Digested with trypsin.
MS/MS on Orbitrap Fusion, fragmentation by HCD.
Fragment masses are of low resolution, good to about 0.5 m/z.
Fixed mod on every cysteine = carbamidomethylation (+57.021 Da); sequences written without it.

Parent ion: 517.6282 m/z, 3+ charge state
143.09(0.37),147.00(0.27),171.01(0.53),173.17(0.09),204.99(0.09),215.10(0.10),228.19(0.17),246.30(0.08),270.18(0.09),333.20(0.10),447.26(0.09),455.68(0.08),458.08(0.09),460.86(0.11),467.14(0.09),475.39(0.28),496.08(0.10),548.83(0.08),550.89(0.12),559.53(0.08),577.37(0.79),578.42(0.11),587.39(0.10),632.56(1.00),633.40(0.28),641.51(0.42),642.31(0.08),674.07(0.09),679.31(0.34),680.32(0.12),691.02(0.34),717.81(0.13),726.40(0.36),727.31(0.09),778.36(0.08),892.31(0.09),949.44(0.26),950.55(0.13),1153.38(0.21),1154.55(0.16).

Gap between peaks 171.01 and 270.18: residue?
Peak-to-peak difference 99.17; matches valine (V), residue mass 99.07.

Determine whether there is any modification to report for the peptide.
No reportable modification.

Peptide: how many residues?
It contains 15 residues.

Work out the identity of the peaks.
[(143.09, "a2+"), (147.00, "y1+"), (171.01, "b2+"), (228.19, "b5++ or y2-H2O+"), (270.18, "b3+"), (447.26, "y8++"), (460.86, "y13+++"), (475.39, "y9++"), (548.83, "y10++"), (577.37, "y11++"), (641.51, "y12++"), (679.31, "y6+"), (680.32, "y6+ isotope"), (691.02, "y13++"), (717.81, "y14-NH3++ or y14-H2O++"), (726.40, "y14++"), (778.36, "y7+"), (892.31, "y8+"), (949.44, "y9+"), (950.55, "y9+ isotope")]

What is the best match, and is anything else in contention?
VAVQGFGNVGKFTVK
Confidence in the match: high

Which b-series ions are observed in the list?
b2 and b3.

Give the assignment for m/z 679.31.
mz=679.31; ion=y6+; description=the last 6 residues (GKFTVK), charge 1+